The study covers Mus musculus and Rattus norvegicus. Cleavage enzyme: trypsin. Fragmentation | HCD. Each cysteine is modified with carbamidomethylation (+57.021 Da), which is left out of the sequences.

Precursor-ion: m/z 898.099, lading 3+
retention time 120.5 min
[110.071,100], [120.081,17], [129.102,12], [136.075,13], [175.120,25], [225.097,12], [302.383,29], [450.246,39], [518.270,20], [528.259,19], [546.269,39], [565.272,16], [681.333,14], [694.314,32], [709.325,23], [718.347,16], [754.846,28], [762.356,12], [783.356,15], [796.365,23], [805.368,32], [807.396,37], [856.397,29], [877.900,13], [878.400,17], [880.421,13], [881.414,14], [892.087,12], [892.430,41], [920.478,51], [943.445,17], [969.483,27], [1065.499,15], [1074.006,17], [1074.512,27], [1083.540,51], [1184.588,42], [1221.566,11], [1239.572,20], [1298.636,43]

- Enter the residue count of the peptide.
  22 amino acid residues.

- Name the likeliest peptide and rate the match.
  #1 [Gln->pyro-Glu]-QPLSHYFINSSHNTYLIEDQFR, 99%

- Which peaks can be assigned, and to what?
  {"imm(H)": 110.071, "imm(F)": 120.081, "imm(Y)": 136.075, "y1": 175.120, "int. SH": 225.097, "y3": 450.246, "a5": 518.270, "b5-H2O": 528.259, "b5": 546.269, "y4": 565.272, "a6": 681.333, "y5": 694.314, "b6": 709.325, "y11^2": 718.347, "b13^2": 754.846, "b14-H2O^2": 796.365, "b14^2": 805.368, "y6": 807.396, "b7": 856.397, "b15-H2O^2": 877.900, "b15-NH3^2": 878.400, "parent-H2O^3": 892.087, "parent-NH3^3": 892.430, "y7": 920.478, "b16^2": 943.445, "b8": 969.483, "b9-H2O": 1065.499, "y17^2": 1074.006, "y17^2+i": 1074.512, "b9": 1083.540, "y9": 1184.588, "b11-H2O": 1239.572, "y10": 1298.636}